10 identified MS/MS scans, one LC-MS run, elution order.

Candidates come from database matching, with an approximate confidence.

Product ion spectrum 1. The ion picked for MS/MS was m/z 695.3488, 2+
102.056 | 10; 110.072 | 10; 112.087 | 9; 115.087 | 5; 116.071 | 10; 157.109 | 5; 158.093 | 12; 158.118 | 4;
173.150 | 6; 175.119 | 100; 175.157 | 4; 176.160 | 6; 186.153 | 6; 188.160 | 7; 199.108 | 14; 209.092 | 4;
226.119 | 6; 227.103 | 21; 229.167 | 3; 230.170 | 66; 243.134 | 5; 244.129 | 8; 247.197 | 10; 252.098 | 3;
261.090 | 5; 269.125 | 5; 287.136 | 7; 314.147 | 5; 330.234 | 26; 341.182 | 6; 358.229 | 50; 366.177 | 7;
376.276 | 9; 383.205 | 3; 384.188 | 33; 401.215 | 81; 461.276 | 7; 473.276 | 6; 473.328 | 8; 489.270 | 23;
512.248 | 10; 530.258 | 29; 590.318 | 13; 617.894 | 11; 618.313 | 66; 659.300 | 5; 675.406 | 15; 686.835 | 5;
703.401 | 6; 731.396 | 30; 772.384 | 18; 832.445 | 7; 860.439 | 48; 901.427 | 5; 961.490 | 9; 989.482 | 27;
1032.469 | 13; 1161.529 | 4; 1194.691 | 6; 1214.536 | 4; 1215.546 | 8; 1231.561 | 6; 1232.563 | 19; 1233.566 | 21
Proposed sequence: (tmt)-QMEIEEPER
ID confidence: 99%
Competing matches: nothing close
PTMs: a TMT 6/10/11-plex tag on the N-terminus
Calculated mass: 1388.6809 Da
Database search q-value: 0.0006
Assigned peaks:
175.12  y1
401.22  y3
618.31  b3
230.17  whole tag
358.23  b1
860.44  b5
384.19  y3-NH3
731.40  b4
530.26  y4
989.48  b6
330.23  a1
489.27  b2
227.10  EP internal
772.38  y6
199.11  EP-CO internal
1032.47  y8
590.32  a3
158.09  y1-NH3
512.25  y4-H2O
102.06  immonium E
961.49  a6
112.09  immonium R-NH3
461.28  a2
287.14  y2-NH3
832.45  a5
703.40  a4
261.09  ME internal
901.43  y7
157.11  y1-H2O
659.30  y5
243.13  EI internal
686.84  parent-NH3^2
209.09  EP-H2O internal
383.21  y3-H2O

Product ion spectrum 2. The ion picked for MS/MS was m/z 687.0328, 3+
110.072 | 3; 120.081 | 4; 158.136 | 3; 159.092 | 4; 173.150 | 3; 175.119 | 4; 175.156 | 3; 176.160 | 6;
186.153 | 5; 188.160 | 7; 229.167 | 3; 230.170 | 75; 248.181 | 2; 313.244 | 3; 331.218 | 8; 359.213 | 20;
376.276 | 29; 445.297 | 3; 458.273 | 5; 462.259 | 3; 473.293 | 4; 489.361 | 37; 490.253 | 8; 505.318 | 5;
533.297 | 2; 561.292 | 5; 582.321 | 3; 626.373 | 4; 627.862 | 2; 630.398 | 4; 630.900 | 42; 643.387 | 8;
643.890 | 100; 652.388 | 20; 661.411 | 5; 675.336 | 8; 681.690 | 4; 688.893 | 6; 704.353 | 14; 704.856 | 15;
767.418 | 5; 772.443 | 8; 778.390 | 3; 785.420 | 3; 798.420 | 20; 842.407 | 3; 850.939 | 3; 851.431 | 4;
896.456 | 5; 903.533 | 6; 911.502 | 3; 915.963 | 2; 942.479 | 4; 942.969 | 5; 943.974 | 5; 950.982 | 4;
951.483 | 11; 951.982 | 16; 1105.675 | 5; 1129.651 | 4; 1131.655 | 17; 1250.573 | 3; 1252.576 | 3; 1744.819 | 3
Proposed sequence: (tmt)-EMANMK(tmt)EDFEK(tmt)
ID confidence: 99%
Competing matches: nothing close
PTMs: a TMT 6/10/11-plex tag on the N-terminus, a TMT 6/10/11-plex tag on K6 and a TMT 6/10/11-plex tag on K11
Calculated mass: 2058.0734 Da
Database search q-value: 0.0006
Assigned peaks:
230.17  whole tag
376.28  y1
652.39  y3
359.21  b1
704.86  b8^2 M+1
704.35  b8^2
675.34  b4
331.22  a1
490.25  b2
896.46  y5
505.32  y2
767.42  y4
561.29  b3
120.08  immonium F
462.26  a2
785.42  y9^2
850.94  y10^2
842.41  b10^2
582.32  b6^2
533.30  a3

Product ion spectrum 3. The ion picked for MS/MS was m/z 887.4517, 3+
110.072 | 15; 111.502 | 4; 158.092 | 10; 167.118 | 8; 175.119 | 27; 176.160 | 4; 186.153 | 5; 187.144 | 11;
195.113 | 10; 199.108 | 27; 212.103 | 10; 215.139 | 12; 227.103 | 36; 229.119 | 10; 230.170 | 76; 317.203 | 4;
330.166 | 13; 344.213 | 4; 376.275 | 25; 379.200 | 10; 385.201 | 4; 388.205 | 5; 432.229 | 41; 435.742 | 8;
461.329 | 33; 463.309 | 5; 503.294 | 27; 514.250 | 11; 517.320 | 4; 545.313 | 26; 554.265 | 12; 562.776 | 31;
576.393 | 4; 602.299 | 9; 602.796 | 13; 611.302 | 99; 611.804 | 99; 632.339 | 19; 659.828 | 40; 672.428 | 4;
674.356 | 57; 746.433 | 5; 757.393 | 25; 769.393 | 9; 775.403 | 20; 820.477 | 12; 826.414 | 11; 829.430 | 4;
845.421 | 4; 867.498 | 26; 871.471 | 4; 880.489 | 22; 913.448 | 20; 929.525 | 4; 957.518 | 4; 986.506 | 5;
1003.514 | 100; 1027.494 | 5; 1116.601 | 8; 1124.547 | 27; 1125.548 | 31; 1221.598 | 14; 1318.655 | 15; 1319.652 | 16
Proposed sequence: (tmt)-SDIETLDIPEPPPNSGHESQLR
ID confidence: 99%
Competing matches: nothing close
PTMs: a TMT 6/10/11-plex tag on the N-terminus
Calculated mass: 2659.3292 Da
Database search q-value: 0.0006
Assigned peaks:
1003.51  b7
611.30  y11^2
611.80  y11^2 M+1
230.17  whole tag
674.36  b4
432.23  b2
659.83  y12^2
227.10  PE internal
562.78  y10^2
1125.55  y10 M+1
503.29  y4
199.11  PE-CO internal
175.12  y1
1124.55  y10
545.31  b3
757.39  b5-H2O
913.45  y8
775.40  b5
632.34  y5
1319.65  y12 M+1
110.07  immonium H
1318.66  y12
1221.60  y11
330.17  TLD internal
602.80  y11-H2O^2 M+1
215.14  TL internal
554.27  y10-NH3^2
514.25  y9^2
187.14  TL-CO internal
826.41  y7
212.10  PN internal
158.09  y1-NH3
229.12  DI internal
195.11  PP internal
769.39  y6
602.30  y11-H2O^2
167.12  PP-CO internal
1116.60  b8
1027.49  y9
385.20  y6^2
517.32  a3
317.20  b1

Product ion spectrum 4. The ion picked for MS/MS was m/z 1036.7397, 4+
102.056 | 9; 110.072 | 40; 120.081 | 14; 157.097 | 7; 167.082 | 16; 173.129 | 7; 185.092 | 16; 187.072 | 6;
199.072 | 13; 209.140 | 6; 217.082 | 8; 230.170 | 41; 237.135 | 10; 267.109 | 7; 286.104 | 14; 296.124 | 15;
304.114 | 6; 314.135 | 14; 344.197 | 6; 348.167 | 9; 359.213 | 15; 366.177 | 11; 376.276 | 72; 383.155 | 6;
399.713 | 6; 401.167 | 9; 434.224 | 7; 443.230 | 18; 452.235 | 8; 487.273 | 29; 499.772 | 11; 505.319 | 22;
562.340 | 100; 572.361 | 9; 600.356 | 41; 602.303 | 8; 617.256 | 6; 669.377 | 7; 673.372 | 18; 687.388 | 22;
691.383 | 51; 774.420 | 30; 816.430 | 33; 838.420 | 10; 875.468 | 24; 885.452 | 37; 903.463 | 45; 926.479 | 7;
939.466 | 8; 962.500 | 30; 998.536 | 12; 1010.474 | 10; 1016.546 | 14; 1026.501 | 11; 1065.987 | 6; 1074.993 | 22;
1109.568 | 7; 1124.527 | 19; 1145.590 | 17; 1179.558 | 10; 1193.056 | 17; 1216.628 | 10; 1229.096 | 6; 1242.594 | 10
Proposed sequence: (tmt)-EQLSESIEASGEETYHEVHVPSESSFSTM(ox)EGEK(tmt)
ID confidence: 99%
Competing matches: nothing close
PTMs: a TMT 6/10/11-plex tag on the N-terminus, oxidation on M29 and a TMT 6/10/11-plex tag on K33
Calculated mass: 4142.9156 Da
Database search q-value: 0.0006
Assigned peaks:
562.34  y3
376.28  y1
691.38  y4
903.46  b6
230.17  whole tag
600.36  b3
110.07  immonium H
885.45  b6-H2O
816.43  b5
962.50  y7-CH4SO
774.42  y5-CH4SO
487.27  b2
875.47  a6
505.32  y2
1074.99  b17^2
687.39  b4
1124.53  b18^2
673.37  y4-H2O
1145.59  b8
1193.06  b19^2
185.09  PS internal
167.08  PS-H2O internal
296.12  PSE-H2O internal
359.21  b1
1016.55  b7
120.08  immonium F
286.10  SES-H2O internal
314.14  PSE internal
199.07  SE-H2O internal
998.54  b7-H2O
1026.50  y7
366.18  HEV internal
838.42  y5
1242.59  b20^2
1010.47  b16^2
1216.63  b9
237.14  VH internal
401.17  PSES internal
102.06  immonium E
348.17  HEV-H2O internal
572.36  a3
217.08  SE internal
939.47  y6
157.10  PS-CO internal
1109.57  y8-CH4SO
267.11  HE internal
669.38  b4-H2O
1065.99  b17-H2O^2
209.14  VH-CO internal
304.11  SES internal
187.07  GE internal

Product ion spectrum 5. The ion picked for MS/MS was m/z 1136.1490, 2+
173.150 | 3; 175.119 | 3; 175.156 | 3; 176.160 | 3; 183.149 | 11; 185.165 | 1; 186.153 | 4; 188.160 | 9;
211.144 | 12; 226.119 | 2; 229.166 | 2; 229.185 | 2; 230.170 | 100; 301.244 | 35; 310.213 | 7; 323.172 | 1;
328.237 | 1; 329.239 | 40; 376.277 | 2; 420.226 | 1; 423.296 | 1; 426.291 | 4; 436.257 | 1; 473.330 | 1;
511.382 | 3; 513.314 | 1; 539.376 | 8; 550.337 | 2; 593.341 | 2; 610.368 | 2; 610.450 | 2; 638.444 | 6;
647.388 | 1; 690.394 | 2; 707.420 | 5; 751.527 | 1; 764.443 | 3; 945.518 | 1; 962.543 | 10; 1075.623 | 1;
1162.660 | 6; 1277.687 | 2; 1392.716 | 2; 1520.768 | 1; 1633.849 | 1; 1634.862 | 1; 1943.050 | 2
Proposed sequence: (tmt)-VPIVIQDDSLPTGPPPQIR
ID confidence: 99%
Competing matches: nothing close
PTMs: a TMT 6/10/11-plex tag on the N-terminus
Calculated mass: 2270.2837 Da
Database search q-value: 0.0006
Assigned peaks:
230.17  whole tag
329.24  b1
301.24  a1
211.14  PI internal
183.15  PI-CO internal
962.54  y9
539.38  b3
310.21  PIV internal
1162.66  y11
638.44  b4
707.42  y6
426.29  b2
175.12  y1
511.38  a3
764.44  y7
1277.69  y12
1943.05  y18
690.39  y6-NH3
1392.72  y13
610.45  a4
610.37  y5
226.12  PQ internal
593.34  y5-NH3
1634.86  y15 M+1
751.53  b5
1520.77  y14
1633.85  y15
945.52  y9-NH3
513.31  y4
423.30  PIVI internal
323.17  PPQ internal
1075.62  y10
420.23  PPPQ internal
436.26  PPQI internal

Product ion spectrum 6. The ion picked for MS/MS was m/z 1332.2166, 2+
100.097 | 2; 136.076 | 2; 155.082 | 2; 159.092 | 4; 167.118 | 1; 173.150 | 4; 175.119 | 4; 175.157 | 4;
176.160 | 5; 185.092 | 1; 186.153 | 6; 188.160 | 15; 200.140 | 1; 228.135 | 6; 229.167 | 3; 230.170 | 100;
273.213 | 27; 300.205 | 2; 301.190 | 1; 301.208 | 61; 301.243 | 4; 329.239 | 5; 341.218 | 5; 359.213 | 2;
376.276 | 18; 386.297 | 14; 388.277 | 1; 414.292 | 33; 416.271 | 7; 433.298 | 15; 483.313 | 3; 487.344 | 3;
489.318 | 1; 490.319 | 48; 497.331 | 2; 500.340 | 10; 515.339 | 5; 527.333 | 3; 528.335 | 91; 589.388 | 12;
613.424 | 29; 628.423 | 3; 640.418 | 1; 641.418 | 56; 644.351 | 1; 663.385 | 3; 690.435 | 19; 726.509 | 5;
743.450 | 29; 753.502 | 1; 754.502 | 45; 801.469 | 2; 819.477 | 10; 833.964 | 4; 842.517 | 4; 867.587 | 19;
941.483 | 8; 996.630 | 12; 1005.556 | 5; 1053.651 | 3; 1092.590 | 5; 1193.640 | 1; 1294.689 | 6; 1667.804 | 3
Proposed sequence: (tmt)-AINILLEGNSDTTSWETVGGK(tmt)
ID confidence: 99%
Competing matches: nothing close
PTMs: a TMT 6/10/11-plex tag on the N-terminus and a TMT 6/10/11-plex tag on K21
Calculated mass: 2662.4220 Da
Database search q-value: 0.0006
Assigned peaks:
230.17  whole tag
528.34  b3
301.21  b1
641.42  b4
490.32  y3
754.50  b5
414.29  b2
613.42  a4
273.21  a1
867.59  b6
690.44  y5
376.28  y1
433.30  y2
386.30  a2
996.63  b7
589.39  y4
819.48  y6
500.34  a3
416.27  y2-NH3
228.14  IN internal
1294.69  y10
1005.56  y7
726.51  a5
1092.59  y8
341.22  INI internal
159.09  immonium W
1053.65  b8
1667.80  y14
801.47  y6-H2O
200.14  IN-CO internal
1193.64  y9

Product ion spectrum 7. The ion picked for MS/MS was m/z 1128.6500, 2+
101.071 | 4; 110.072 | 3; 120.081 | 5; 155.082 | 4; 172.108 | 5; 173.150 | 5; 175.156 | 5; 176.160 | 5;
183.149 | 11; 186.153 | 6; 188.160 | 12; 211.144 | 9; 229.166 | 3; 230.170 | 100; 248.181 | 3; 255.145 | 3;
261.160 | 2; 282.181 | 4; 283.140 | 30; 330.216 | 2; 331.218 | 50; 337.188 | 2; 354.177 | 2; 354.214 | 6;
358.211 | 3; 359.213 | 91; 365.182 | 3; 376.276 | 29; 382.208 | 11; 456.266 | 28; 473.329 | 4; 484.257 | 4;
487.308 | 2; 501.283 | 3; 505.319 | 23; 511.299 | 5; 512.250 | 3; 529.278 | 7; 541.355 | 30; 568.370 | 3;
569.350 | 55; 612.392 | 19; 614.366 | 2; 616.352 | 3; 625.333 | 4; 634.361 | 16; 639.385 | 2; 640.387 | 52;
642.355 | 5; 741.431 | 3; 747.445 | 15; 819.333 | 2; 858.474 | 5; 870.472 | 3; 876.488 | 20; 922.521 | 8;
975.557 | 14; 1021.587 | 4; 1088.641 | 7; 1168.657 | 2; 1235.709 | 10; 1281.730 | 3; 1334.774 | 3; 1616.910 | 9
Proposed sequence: (tmt)-EPLAPGQVFLVEIEEK(tmt)
ID confidence: 99%
Competing matches: nothing close
PTMs: a TMT 6/10/11-plex tag on the N-terminus and a TMT 6/10/11-plex tag on K16
Calculated mass: 2255.2819 Da
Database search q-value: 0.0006
Assigned peaks:
230.17  whole tag
359.21  b1
569.35  b3
640.39  b4
331.22  a1
541.36  a3
283.14  PGQ internal
376.28  y1
456.27  b2
505.32  y2
876.49  y5
612.39  a4
634.36  y3
747.45  y4
975.56  y6
382.21  PGQV internal
183.15  PL-CO internal
1235.71  y8
211.14  PL internal
1616.91  y12
922.52  b7
1088.64  y7
529.28  PGQVF internal
858.47  y5-H2O
120.08  immonium F
282.18  PLA internal
1021.59  b8
155.08  PG internal
101.07  immonium Q
1334.77  y9
616.35  y3-H2O
1281.73  b10
354.18  APGQ internal
487.31  y2-H2O
1168.66  b9
261.16  FL internal

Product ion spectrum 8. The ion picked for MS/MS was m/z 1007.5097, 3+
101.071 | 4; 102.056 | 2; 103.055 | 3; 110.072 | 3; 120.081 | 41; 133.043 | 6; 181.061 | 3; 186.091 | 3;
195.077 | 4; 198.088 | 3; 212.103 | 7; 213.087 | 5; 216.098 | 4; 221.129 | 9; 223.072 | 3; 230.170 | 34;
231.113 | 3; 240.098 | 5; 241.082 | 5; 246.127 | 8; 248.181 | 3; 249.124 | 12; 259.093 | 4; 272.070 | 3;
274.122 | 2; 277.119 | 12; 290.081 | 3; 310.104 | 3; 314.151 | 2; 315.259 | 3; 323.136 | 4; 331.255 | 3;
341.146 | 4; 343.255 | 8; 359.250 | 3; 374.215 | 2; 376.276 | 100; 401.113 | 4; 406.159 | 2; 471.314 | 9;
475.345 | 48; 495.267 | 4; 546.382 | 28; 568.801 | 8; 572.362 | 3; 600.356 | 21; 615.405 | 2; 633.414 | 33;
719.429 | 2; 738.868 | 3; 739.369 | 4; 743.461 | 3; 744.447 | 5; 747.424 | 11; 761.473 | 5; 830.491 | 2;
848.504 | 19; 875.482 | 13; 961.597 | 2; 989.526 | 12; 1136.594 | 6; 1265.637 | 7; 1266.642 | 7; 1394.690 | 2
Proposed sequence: (tmt)-LQEFQNFEQTFEEC(cam)ISQSAVK(tmt)
ID confidence: 99%
Competing matches: nothing close
PTMs: a TMT 6/10/11-plex tag on the N-terminus, carbamidomethylation on C14 and a TMT 6/10/11-plex tag on K21
Calculated mass: 3019.5003 Da
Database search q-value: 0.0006
Assigned peaks:
376.28  y1
475.35  y2
120.08  immonium F
230.17  whole tag
633.41  y4
546.38  y3
600.36  b3
848.50  y6
875.48  b5
249.12  TF internal
277.12  EF internal
989.53  b6
747.42  b4
221.13  TF-CO internal
471.31  b2
246.13  C(cam)I-CO internal
343.26  b1
1266.64  b8 M+1
1265.64  b8
133.04  immonium C(cam)
1136.59  b7
761.47  y5
241.08  EE-H2O internal
744.45  y5-NH3
259.09  EE internal
101.07  immonium Q
216.10  SQ internal
290.08  EC(cam) internal
359.25  y1-NH3
315.26  a1
272.07  EC(cam)-H2O internal
231.11  TF-H2O internal
198.09  SQ-H2O internal
572.36  a3
743.46  y5-H2O
274.12  C(cam)I internal
102.06  immonium E
406.16  FEE internal
961.60  y7
719.43  a4
615.41  y4-H2O
830.49  y6-H2O

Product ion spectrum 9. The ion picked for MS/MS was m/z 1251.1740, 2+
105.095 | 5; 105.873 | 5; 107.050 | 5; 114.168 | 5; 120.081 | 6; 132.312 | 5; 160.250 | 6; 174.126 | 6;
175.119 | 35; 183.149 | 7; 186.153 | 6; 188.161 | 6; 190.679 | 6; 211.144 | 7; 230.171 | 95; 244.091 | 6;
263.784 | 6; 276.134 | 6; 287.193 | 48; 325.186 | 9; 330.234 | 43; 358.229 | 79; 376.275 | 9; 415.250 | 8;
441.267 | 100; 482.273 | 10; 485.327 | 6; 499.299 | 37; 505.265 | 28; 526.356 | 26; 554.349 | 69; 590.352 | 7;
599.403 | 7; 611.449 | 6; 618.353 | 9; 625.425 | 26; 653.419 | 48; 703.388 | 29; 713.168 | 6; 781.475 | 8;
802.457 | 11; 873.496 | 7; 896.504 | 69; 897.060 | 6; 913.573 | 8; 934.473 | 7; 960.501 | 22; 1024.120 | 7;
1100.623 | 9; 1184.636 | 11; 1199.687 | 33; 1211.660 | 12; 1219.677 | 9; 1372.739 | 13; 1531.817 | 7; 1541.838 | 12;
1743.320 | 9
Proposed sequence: (tmt)-GAM(ox)LVQDVAGDVLNAVGFPLNR
ID confidence: 99%
Competing matches: nothing close
PTMs: a TMT 6/10/11-plex tag on the N-terminus and oxidation on M3
Calculated mass: 2500.3311 Da
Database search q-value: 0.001
Assigned peaks:
441.27  b3-CH4SO
230.17  whole tag
358.23  b2
554.35  b4-CH4SO
896.50  b7-CH4SO
287.19  b1
653.42  b5-CH4SO
330.23  a2
499.30  y4
175.12  y1
1199.69  y11
703.39  y6
505.27  b3
960.50  b7
1541.84  y15
802.46  y7
482.27  y4-NH3
1100.62  y10
325.19  PLN internal
618.35  b4
781.48  b6-CH4SO
590.35  a4
873.50  y8
120.08  immonium F
244.09  AGD internal

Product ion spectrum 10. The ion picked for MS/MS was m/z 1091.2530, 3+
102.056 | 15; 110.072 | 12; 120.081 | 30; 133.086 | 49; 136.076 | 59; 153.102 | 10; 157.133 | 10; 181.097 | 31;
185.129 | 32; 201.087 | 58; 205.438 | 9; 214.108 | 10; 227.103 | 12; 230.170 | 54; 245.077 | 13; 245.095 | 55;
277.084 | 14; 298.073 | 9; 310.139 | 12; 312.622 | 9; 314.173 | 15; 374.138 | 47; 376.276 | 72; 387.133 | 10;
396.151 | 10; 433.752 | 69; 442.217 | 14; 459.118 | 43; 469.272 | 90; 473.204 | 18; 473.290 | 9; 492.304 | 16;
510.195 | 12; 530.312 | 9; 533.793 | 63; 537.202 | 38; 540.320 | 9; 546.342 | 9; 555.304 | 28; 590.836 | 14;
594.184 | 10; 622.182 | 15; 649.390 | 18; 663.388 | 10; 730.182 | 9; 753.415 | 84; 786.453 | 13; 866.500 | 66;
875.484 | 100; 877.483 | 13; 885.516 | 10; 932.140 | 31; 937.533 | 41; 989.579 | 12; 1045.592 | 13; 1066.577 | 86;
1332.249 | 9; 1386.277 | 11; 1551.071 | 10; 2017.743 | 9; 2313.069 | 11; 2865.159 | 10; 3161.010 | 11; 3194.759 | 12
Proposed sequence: (tmt)-YVFNLAELAELVPM(ox)EYVGIPEC(cam)IK(tmt)
ID confidence: 90%
Competing matches: nothing close
PTMs: a TMT 6/10/11-plex tag on the N-terminus, oxidation on M14, carbamidomethylation on C22 and a TMT 6/10/11-plex tag on K24
Calculated mass: 3270.7326 Da
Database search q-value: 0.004
Assigned peaks:
875.48  y5
1066.58  b7
753.42  b4
376.28  y1
866.50  b5
136.08  immonium Y
230.17  whole tag
374.14  PM(ox)E internal
937.53  b6
537.20  PM(ox)EY internal
120.08  immonium F
473.20  VPM(ox)E internal
649.39  y3
492.30  b2
102.06  immonium E
314.17  LAE internal
1045.59  y7
387.13  PEC(cam) internal

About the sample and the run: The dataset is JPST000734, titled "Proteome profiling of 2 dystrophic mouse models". Taxon: Mus musculus. Conditions of this sample: strain: C57BL/6 background; material: tibialis anterior muscle; health: mixed: healthy and Duchenne muscular dystrophy models; multiplexed genotypes: wild type, mdx, mdx52 (3 mice each); fraction: IEF fraction 27. Protease for the digest: trypsin. The fragmentation method was HCD, and the measurements were made on Q Exactive.